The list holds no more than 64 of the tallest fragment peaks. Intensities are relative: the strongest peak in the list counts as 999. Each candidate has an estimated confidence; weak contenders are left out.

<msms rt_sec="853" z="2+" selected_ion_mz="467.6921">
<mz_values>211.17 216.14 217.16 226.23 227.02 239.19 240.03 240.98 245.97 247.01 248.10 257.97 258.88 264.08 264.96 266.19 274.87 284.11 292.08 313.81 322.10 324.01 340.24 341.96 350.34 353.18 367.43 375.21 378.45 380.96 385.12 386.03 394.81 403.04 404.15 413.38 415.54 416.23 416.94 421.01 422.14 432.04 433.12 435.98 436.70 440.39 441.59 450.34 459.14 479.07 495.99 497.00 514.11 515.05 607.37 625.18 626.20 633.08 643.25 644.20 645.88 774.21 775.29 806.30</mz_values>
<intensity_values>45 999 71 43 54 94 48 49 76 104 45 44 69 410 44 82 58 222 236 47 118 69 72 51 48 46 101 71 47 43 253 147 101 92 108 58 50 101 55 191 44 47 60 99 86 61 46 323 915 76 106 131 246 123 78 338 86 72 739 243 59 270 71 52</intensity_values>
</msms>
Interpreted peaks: 284.11 = y2; 385.12 = y3; 514.11 = y4; 643.25 = y5; 322.10 = y5^2; 774.21 = y6; 292.08 = b2; 421.01 = b3; 403.04 = b3-H2O; 633.08 = b5-H2O; 264.08 = a2; 459.14 = precursor-H2O^2; 422.14 = b3 13C; 644.20 = y5 13C; 775.29 = y6 13C
Leading candidate: C(cam)MEETHK (confidence 99%)
Mods: carbamidomethylation on C1; Elemental formula: C36H59N11O14S2; Theoretical neutral mass: 933.3684 Da; Mass error: +1.3 ppm; Source protein: Uncharacterized protein YczJ (yczJ, O31484); Protein positions: 43-49; Organism: Bacillus subtilis; Order taken from the database: H6-K7

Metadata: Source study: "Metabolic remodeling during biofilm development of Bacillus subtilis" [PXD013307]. Derived from Bacillus subtilis subsp. subtilis NCIB 3610 = ATCC 6051 = DSM 10. Sample details: strain: NCIB 3610; material: pellicle biofilm cells; time: 28 h. The peptides result from digestion with trypsin. Precursor fragmentation: HCD. The fragment scans are low resolution (about ±0.5 m/z).